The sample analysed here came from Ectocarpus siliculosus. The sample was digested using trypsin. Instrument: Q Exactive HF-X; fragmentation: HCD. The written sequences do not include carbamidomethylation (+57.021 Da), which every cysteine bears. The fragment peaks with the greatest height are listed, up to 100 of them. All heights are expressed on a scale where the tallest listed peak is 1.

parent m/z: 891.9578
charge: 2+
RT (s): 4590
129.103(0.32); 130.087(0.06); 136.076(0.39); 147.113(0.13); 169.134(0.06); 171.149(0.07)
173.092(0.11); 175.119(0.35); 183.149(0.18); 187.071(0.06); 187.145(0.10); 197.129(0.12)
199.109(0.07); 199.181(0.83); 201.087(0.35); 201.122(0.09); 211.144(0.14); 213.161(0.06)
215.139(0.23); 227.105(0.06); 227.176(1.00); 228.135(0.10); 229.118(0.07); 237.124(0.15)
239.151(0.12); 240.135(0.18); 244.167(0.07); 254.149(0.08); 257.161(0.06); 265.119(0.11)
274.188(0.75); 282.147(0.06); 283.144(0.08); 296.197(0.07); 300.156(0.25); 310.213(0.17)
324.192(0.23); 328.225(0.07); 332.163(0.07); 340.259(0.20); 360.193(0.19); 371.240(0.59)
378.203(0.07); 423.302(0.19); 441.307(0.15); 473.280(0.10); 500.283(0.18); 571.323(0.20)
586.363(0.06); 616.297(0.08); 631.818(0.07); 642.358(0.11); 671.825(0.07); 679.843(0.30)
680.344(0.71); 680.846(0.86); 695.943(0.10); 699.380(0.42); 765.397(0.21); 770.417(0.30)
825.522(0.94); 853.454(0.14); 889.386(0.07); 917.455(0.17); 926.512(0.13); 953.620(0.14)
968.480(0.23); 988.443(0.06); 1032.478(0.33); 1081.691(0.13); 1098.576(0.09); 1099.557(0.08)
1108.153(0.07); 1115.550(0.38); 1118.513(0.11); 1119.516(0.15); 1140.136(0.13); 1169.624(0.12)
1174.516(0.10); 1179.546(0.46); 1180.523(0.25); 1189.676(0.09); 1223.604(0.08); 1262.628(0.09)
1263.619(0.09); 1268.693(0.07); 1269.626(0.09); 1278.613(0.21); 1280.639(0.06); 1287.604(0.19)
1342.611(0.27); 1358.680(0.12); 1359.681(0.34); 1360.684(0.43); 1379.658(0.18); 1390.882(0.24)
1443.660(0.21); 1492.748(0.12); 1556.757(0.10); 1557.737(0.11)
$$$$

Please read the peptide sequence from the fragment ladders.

Neutral mass 1781.901 Da (precursor m/z 891.9578, 2+).

Take water plus a proton (19.018) as the start and read the y series from the C-terminus:
y1 175.119: +156.101 = R
y2 274.188: +99.069 = V
y3 371.240: +97.052 = P
y4 500.283: +129.043 = E
y5 571.323: +71.040 = A
y6 642.358: +71.035 = A
y7 699.380: +57.022 = G
y8 770.417: +71.037 = A
y9 917.455: +147.038 = M(+15.99)
y10 1032.478: +115.023 = D
y11 1179.546: +147.068 = F
y12 1342.611: +163.065 = Y
y13 1443.660: +101.049 = T
Gap between the last y ion and the whole peptide (MH+): 339.25 = a stretch that the mass alone does not identify

b series, read from the N-terminus, beginning at a proton (1.007):
b2 227.176: +226.169 = maybe L/I + L/I
b3 340.259: +113.083 = L/I
b4 441.307: +101.048 = T

Partial sequence: [gap 226.169]LTYFDM[+15.9949]AGAAEPVR. I and L are not distinguished.

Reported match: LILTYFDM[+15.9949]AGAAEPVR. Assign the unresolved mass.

- LI: calculated 226.168, observed 226.169
The whole peptide comes to 1781.902 Da, against 1781.901 measured.

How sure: near certain
Explained peaks: 175.12 (y1 +R); 274.19 (y2 +V); 371.24 (y3 +P); 500.28 (y4 +E); 571.32 (y5 +A); 642.36 (y6 +A); 699.38 (y7 +G); 770.42 (y8 +A); 917.46 (y9 +M[+15.9949]); 1032.48 (y10 +D); 1179.55 (y11 +F); 1342.61 (y12 +Y); 1443.66 (y13 +T); 227.18 (b2 +LI); 340.26 (b3 +L); 441.31 (b4 +T); 257.16 (y2-NH3); 853.45 (y9-CH4SO); 968.48 (y10-CH4SO); 1115.55 (y11-CH4SO); 1278.61 (y12-CH4SO); 1379.66 (y13-CH4SO); 1492.75 (y14-CH4SO); 586.36 (b5-H2O); 199.18 (a2); 310.21 (int ILT-H2O); 328.23 (int ILT); 360.19 (int LTY-H2O); 378.20 (int LTY); 136.08 (immonium Y)